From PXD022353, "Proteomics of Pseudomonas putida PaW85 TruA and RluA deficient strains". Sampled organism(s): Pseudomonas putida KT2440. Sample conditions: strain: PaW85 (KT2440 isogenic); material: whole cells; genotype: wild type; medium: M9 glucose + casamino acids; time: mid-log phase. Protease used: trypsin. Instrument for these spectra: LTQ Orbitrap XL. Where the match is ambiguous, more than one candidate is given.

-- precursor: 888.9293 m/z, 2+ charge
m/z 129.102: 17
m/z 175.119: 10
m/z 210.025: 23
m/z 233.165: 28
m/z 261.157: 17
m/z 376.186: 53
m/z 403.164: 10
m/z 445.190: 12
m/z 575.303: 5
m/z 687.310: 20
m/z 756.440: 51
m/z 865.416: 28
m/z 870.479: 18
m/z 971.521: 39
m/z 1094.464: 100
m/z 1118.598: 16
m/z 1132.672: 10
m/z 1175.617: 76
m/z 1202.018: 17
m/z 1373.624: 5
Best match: GDNDSLGFTNPSQLGVR
Probability: 0.90
PTMs: none
Calculated mass: 1775.8438 Da
Backbone bonds with an ion: 6 of 16
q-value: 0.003
Protein: Outer membrane efflux protein (PP_4923, Q88DA4)
Residues: 289-305
Taxon: Pseudomonas putida
Observed mass: 1775.844 Da
Stretches of unproven order: G1-L6, P11-V16
Fragment annotation:
y11: 1175.617
y7: 756.440
y9: 971.521
y8: 870.479
y10: 1118.598
y1: 175.119